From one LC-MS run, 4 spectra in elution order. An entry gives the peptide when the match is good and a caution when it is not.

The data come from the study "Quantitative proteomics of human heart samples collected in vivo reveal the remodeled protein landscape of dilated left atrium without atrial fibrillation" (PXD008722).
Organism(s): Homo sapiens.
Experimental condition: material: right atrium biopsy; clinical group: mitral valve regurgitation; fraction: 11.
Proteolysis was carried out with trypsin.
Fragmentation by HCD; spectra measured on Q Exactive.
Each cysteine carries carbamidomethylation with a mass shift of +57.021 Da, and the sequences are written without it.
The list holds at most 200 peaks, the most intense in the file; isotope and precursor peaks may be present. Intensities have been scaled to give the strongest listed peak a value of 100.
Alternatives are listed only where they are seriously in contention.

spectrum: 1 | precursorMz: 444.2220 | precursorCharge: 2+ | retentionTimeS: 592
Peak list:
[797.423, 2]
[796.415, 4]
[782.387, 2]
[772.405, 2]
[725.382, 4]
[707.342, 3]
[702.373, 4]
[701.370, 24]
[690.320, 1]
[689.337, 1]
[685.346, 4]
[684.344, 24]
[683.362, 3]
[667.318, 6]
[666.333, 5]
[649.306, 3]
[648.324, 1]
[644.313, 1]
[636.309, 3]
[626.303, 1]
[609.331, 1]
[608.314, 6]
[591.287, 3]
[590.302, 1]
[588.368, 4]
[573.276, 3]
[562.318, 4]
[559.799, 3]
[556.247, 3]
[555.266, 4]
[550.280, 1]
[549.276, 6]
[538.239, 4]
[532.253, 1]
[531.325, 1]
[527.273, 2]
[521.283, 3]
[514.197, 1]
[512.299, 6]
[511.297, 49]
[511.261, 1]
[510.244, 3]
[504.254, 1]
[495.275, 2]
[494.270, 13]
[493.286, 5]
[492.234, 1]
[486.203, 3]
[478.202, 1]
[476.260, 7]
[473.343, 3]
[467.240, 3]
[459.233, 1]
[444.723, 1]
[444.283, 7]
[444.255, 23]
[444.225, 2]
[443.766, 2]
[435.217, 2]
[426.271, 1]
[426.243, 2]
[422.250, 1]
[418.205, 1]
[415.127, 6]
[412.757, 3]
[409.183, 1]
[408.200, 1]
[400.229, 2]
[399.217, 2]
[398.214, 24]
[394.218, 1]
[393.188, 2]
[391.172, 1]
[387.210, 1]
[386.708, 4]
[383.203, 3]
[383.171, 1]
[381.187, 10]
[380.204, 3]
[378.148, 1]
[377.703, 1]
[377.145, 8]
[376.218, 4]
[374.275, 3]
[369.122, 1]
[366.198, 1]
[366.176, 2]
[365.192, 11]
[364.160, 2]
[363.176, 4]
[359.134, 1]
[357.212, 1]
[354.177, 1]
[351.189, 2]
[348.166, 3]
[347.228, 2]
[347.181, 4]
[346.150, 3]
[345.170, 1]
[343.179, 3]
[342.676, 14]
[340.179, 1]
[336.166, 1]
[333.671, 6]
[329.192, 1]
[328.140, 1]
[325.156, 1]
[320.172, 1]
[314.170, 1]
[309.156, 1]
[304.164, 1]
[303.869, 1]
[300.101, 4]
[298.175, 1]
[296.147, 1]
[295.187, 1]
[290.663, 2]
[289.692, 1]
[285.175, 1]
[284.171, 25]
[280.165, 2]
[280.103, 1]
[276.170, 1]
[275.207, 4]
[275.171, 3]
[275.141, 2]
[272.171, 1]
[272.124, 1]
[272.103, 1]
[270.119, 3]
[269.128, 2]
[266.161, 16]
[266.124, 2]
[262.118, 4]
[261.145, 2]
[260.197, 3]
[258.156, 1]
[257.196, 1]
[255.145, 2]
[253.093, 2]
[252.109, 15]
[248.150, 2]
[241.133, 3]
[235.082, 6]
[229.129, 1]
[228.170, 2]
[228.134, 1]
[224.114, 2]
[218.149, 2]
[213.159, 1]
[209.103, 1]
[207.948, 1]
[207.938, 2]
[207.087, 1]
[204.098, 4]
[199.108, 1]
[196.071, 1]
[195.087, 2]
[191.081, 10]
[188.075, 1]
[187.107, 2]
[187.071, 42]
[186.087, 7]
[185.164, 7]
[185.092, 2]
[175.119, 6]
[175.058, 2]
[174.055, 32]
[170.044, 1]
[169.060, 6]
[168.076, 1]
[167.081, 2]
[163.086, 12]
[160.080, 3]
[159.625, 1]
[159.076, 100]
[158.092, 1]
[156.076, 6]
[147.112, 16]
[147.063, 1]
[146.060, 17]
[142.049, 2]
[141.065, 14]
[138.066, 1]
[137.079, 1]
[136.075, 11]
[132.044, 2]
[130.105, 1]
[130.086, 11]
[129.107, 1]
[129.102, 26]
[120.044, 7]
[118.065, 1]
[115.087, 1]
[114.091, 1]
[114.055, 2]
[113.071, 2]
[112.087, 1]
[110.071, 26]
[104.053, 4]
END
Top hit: DAW[Trp->Kynurenin]LNHK, 90%
Modifications: oxidation to kynurenine on W3
Matched intensity: 55%
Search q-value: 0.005
Protein: Histone-lysine N-methyltransferase SMYD1 (SMYD1, Q8NB12)
Residues: 81-87
Peak identities: 147.112 = y1 | 284.171 = y2 | 398.214 = y3 | 511.297 = y4 | 701.370 = y5 | 351.189 = y5++ | 772.405 = y6 | 386.708 = y6++ | 187.071 = b2 | 377.145 = b3 | 129.102 = y1-H2O | 130.086 = y1-NH3 | 266.161 = y2-H2O | 380.204 = y3-H2O | 381.187 = y3-NH3 | 493.286 = y4-H2O | 494.270 = y4-NH3 | 684.344 = y5-NH3 | 342.676 = y5-NH3++ | 169.060 = b2-H2O | 359.134 = b3-H2O | 159.076 = a2 | 435.217 = precursor-H2O++ | 224.114 = int NH-CO | 228.134 = int LN | 252.109 = int NH | 262.118 = int AW[Trp->Kynurenin] | 276.170 = int W[Trp->Kynurenin]L-CO | 304.164 = int W[Trp->Kynurenin]L | 365.192 = int LNH | 418.205 = int W[Trp->Kynurenin]LN | 555.266 = int W[Trp->Kynurenin]LNH | 110.071 = Imm-H | 130.105 = y1-H2O isotope | 160.080 = a2 isotope | 188.075 = b2 isotope | 285.175 = y2 isotope | 343.179 = y5-NH3++ isotope | 366.198 = int LNH isotope | 378.148 = b3 isotope | 387.210 = y6++ isotope | 399.217 = y3 isotope | 495.275 = y4-NH3 isotope | 512.299 = y4 isotope | 685.346 = y5-NH3 isotope | 702.373 = y5 isotope

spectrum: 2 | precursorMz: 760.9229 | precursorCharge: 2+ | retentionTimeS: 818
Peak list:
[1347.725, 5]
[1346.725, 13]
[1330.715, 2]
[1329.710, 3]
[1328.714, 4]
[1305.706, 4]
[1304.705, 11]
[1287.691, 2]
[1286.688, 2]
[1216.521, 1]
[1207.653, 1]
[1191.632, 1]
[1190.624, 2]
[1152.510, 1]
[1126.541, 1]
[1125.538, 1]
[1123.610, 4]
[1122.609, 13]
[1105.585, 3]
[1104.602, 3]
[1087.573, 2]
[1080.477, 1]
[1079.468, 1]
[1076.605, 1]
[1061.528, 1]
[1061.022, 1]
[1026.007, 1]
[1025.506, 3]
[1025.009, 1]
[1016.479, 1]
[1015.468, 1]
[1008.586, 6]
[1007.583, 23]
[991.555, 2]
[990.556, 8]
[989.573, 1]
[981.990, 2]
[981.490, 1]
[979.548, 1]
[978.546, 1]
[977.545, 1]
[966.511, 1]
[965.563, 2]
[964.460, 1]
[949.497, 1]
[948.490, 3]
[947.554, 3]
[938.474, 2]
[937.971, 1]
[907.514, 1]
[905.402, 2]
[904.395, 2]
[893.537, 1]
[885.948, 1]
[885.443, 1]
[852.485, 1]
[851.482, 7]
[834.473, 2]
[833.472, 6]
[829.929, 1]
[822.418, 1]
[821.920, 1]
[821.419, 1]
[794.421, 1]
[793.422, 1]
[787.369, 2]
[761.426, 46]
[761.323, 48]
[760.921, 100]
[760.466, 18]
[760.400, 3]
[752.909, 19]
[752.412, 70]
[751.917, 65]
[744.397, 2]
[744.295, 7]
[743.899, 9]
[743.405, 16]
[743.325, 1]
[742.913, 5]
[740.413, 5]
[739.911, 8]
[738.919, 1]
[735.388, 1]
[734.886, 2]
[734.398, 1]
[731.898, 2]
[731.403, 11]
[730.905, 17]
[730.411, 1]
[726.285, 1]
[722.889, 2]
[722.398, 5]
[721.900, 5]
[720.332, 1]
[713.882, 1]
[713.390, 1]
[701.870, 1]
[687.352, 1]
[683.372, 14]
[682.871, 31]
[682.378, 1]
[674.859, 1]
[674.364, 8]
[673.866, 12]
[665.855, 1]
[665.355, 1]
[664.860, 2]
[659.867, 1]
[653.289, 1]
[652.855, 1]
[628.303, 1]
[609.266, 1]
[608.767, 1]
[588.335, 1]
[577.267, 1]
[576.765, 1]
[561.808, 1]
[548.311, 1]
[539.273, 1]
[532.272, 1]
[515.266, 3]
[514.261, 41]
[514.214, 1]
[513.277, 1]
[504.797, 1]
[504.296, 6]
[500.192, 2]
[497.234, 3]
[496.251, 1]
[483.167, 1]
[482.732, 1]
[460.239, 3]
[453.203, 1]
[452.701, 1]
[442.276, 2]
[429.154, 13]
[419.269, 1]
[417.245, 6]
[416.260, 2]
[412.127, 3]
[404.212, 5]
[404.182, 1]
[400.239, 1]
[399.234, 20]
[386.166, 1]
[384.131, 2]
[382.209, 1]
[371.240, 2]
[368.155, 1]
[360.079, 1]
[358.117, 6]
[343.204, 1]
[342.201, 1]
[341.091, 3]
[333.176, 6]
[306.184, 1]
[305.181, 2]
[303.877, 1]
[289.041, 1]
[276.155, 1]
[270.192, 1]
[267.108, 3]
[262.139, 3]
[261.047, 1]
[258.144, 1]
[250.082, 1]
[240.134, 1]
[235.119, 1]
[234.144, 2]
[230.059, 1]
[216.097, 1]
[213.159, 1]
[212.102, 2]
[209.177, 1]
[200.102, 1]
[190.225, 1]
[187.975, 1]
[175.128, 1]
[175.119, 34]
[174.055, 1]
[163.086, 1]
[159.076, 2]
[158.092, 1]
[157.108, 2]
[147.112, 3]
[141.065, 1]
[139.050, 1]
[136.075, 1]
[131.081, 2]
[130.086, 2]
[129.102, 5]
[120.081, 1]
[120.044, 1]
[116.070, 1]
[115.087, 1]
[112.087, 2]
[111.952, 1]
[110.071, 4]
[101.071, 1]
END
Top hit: RLEN[Deamidated]NHAQLLRR, 99%
Modifications: deamidation on N4
Matched intensity: 60%
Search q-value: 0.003
Protein: Caveolae-associated protein 2 (CAVIN2, O95810)
Residues: 141-152
Peak identities: 175.119 = y1 | 893.537 = y7 | 1007.583 = y8 | 504.296 = y8++ | 1122.609 = y9 | 561.808 = y9++ | 682.871 = y11++ | 270.192 = b2 | 399.234 = b3 | 514.261 = b4 | 628.303 = b5 | 964.460 = b8 | 482.732 = b8++ | 539.273 = b9++ | 1190.624 = b10 | 1346.725 = b11 | 673.866 = b11++ | 157.108 = y1-H2O | 158.092 = y1-NH3 | 990.556 = y8-NH3 | 1105.585 = y9-NH3 | 382.209 = b3-NH3 | 496.251 = b4-H2O | 497.234 = b4-NH3 | 1328.714 = b11-H2O | 664.860 = b11-H2O++ | 371.240 = a3 | 751.917 = precursor-H2O++ | 752.412 = precursor-NH3++ | 760.921 = precursor++ | 200.102 = int AQ | 101.071 = Imm-Q | 110.071 = Imm-H | 112.087 = Imm-R-NH3 | 400.239 = b3 isotope | 504.797 = y8++ isotope | 515.266 = b4 isotope | 674.364 = b11++ isotope | 683.372 = y11++ isotope | 752.909 = precursor-NH3++ isotope | 761.426 = precursor++ isotope | 991.555 = y8-NH3 isotope | 1008.586 = y8 isotope | 1123.610 = y9 isotope | 1191.632 = b10 isotope | 1329.710 = b11-H2O isotope | 1330.715 = b11-H2O 2nd isotope | 1347.725 = b11 isotope

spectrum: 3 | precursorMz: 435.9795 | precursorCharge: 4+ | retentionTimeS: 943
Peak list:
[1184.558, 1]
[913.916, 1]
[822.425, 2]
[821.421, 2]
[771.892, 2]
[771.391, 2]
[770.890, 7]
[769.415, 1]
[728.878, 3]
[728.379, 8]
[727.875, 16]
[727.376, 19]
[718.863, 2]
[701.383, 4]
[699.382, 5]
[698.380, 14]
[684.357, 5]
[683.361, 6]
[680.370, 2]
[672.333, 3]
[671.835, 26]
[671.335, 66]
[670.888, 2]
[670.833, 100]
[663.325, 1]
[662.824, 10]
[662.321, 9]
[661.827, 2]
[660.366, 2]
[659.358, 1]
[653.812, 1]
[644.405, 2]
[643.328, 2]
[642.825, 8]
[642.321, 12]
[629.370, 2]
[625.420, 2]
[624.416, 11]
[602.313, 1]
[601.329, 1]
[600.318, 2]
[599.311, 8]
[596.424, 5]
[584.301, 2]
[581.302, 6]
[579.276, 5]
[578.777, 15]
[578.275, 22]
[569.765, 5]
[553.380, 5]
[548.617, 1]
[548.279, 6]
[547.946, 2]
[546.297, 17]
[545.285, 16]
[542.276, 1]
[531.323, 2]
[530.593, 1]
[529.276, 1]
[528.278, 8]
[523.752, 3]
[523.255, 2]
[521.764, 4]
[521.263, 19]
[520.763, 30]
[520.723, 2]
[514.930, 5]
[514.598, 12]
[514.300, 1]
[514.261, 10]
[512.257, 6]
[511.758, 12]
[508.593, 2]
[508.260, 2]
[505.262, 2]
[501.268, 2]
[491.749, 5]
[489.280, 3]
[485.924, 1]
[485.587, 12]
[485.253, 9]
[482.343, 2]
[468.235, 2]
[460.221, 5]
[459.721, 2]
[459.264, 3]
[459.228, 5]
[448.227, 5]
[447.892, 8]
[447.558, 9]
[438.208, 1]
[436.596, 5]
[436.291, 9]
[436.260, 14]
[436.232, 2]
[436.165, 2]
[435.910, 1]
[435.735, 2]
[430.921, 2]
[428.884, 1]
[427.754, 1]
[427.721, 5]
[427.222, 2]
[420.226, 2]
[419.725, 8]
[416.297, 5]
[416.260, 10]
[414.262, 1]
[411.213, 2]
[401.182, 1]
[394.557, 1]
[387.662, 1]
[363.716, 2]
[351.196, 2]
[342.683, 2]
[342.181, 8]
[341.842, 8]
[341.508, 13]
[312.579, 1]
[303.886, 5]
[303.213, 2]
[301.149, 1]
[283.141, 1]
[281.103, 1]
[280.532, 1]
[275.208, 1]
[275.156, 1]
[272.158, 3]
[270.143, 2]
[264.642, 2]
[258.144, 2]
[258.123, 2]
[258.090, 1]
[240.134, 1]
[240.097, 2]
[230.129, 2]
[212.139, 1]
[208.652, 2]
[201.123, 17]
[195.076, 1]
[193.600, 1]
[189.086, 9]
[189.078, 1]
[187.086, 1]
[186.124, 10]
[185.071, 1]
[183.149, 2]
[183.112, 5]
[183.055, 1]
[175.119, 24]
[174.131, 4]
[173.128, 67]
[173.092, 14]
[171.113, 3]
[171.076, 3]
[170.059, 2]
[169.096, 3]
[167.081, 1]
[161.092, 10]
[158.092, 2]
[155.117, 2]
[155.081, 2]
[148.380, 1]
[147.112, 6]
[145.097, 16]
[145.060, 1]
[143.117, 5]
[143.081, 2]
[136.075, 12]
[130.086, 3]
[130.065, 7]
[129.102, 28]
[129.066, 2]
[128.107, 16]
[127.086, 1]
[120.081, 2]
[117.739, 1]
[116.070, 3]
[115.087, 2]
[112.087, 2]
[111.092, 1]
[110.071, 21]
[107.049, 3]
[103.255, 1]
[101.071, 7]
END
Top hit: VTSLGKDW[Oxidation]HRPCLR, 70%
Peak identities: 175.119 = y1 | 545.285 = y4 | 419.725 = y6++ | 578.275 = y8++ | 642.321 = y9++ | 670.833 = y10++ | 447.558 = y10+++ | 727.376 = y11++ | 485.253 = y11+++ | 770.890 = y12++ | 514.261 = y12+++ | 821.421 = y13++ | 547.946 = y13+++ | 201.123 = b2 | 701.383 = b7 | 351.196 = b7++ | 520.763 = b9++ | 158.092 = y1-NH3 | 411.213 = y6-NH3++ | 569.765 = y8-NH3++ | 661.827 = y10-H2O++ | 662.321 = y10-NH3++ | 718.863 = y11-NH3++ | 183.112 = b2-H2O | 270.143 = b3-H2O | 511.758 = b9-H2O++ | 173.128 = a2 | 143.117 = int LG-CO | 161.092 = int TS-CO | 171.076 = int TS-H2O | 171.113 = int LG | 186.124 = int GK | 189.086 = int TS | 240.134 = int SLG-H2O | 258.090 = int PC | 258.144 = int SLG | 301.149 = int GKD | 110.071 = Imm-H | 112.087 = Imm-R-NH3 | 174.131 = a2 isotope | 420.226 = y6++ isotope | 447.892 = y10+++ isotope | 448.227 = y10+++ 2nd isotope | 485.587 = y11+++ isotope | 485.924 = y11+++ 2nd isotope | 512.257 = b9-H2O++ isotope | 514.598 = y12+++ isotope | 514.930 = y12+++ 2nd isotope | 521.263 = b9++ isotope | 521.764 = b9++ 2nd isotope | 578.777 = y8++ isotope | 579.276 = y8++ 2nd isotope | 642.825 = y9++ isotope | 643.328 = y9++ 2nd isotope | 662.824 = y10-NH3++ isotope | 663.325 = y10-NH3++ 2nd isotope | 671.335 = y10++ isotope | 671.835 = y10++ 2nd isotope | 672.333 = y10++ 3rd isotope | 727.875 = y11++ isotope | 728.379 = y11++ 2nd isotope | 728.878 = y11++ 3rd isotope | 771.391 = y12++ isotope | 771.892 = y12++ 2nd isotope

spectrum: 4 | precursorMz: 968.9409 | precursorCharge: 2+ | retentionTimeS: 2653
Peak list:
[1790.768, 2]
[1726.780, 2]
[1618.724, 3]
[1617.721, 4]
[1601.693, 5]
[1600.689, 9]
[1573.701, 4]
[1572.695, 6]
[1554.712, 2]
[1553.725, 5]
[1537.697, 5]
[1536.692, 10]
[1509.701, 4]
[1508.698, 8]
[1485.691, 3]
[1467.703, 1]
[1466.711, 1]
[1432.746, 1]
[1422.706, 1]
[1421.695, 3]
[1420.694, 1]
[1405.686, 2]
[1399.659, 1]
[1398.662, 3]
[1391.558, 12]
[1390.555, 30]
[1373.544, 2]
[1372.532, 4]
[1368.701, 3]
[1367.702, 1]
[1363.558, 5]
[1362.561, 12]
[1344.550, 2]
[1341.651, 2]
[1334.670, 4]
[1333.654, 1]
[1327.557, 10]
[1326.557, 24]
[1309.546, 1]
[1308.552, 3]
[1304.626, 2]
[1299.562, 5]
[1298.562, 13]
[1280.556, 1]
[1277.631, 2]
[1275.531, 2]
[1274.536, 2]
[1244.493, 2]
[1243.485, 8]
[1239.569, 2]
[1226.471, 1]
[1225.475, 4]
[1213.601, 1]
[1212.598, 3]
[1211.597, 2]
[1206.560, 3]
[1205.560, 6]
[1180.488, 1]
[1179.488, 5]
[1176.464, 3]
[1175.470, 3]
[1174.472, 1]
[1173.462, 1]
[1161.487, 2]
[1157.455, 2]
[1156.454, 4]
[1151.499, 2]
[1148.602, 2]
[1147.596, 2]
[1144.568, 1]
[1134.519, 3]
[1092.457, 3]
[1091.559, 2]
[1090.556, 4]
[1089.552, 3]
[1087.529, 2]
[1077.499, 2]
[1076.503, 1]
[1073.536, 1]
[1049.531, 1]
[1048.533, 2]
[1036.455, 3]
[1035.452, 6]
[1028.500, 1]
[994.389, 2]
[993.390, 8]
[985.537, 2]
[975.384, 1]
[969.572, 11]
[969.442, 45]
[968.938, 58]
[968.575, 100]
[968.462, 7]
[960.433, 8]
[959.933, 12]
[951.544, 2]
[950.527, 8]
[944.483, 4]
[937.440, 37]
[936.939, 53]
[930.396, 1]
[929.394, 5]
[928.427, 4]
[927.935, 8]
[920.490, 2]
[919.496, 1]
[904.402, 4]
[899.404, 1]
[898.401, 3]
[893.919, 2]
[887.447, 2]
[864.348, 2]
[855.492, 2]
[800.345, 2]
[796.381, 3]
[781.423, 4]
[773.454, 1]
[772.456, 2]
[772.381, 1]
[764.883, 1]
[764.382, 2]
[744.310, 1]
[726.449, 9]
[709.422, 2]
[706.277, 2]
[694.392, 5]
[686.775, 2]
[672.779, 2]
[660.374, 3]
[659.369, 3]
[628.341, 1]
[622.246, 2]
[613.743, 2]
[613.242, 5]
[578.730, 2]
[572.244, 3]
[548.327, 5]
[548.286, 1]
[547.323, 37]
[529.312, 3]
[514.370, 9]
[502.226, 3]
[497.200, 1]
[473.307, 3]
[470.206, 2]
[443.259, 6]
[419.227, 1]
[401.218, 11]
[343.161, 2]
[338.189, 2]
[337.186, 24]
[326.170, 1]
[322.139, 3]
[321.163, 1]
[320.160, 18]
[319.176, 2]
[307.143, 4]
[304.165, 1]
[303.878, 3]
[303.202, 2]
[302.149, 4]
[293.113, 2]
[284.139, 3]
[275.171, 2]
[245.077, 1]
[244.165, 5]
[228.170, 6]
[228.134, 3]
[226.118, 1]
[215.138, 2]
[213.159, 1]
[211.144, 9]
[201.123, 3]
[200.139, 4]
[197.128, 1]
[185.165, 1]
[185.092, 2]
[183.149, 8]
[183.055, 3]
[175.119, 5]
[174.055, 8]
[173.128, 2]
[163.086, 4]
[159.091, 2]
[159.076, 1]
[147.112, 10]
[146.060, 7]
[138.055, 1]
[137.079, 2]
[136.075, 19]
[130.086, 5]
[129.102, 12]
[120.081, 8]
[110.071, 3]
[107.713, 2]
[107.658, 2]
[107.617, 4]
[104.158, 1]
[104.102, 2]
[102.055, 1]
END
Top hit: ETDRGM[Oxidation]SAEYSFPIW[Trp->Kynurenin]K, 90%
Modifications: oxidation on M6 and oxidation to kynurenine on W15
Matched intensity: 56%
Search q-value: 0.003
Protein: Sorting and assembly machinery component 50 homolog (SAMM50, Q9Y512)
Residues: 206-221
Peak identities: 147.112 = y1 | 337.186 = y2 | 547.323 = y4 | 694.392 = y5 | 781.423 = y6 | 944.483 = y7 | 1073.536 = y8 | 1144.568 = y9 | 796.381 = y13++ | 502.226 = b4 | 706.277 = b6 | 864.348 = b8 | 993.390 = b9 | 497.200 = b9++ | 1156.454 = b10 | 578.730 = b10++ | 1243.485 = b11 | 622.246 = b11++ | 1390.555 = b12 | 744.310 = b13++ | 1600.689 = b14 | 1790.768 = b15 | 129.102 = y1-H2O | 130.086 = y1-NH3 | 319.176 = y2-H2O | 320.160 = y2-NH3 | 529.312 = y4-H2O | 764.382 = y13-CH4SO++ | 800.345 = b8-CH4SO | 929.394 = b9-CH4SO | 975.384 = b9-H2O | 1092.457 = b10-CH4SO | 1179.488 = b11-CH4SO | 1225.475 = b11-H2O | 613.242 = b11-H2O++ | 1326.557 = b12-CH4SO | 1372.532 = b12-H2O | 686.775 = b12-H2O++ | 1536.692 = b14-CH4SO | 102.055 = a1 | 1362.561 = a12 | 1572.695 = a14 | 936.939 = precursor-CH4SO++ | 959.933 = precursor-H2O++ | 968.938 = precursor++ | 401.218 = int PIW[Trp->Kynurenin] | 548.286 = int FPIW[Trp->Kynurenin] | 120.081 = Imm-F | 136.075 = Imm-Y | 159.091 = Imm-W | 137.079 = Imm-Y isotope | 321.163 = y2-NH3 isotope | 338.189 = y2 isotope | 548.327 = y4 isotope | 613.743 = b11-H2O++ isotope | 764.883 = y13-CH4SO++ isotope | 930.396 = b9-CH4SO isotope | 937.440 = precursor-CH4SO++ isotope | 960.433 = precursor-H2O++ isotope | 969.442 = precursor++ isotope | 994.389 = b9 isotope | 1157.455 = b10 isotope | 1180.488 = b11-CH4SO isotope | 1226.471 = b11-H2O isotope | 1244.493 = b11 isotope | 1327.557 = b12-CH4SO isotope | 1363.558 = a12 isotope | 1373.544 = b12-H2O isotope | 1391.558 = b12 isotope | 1537.697 = b14-CH4SO isotope | 1573.701 = a14 isotope | 1601.693 = b14 isotope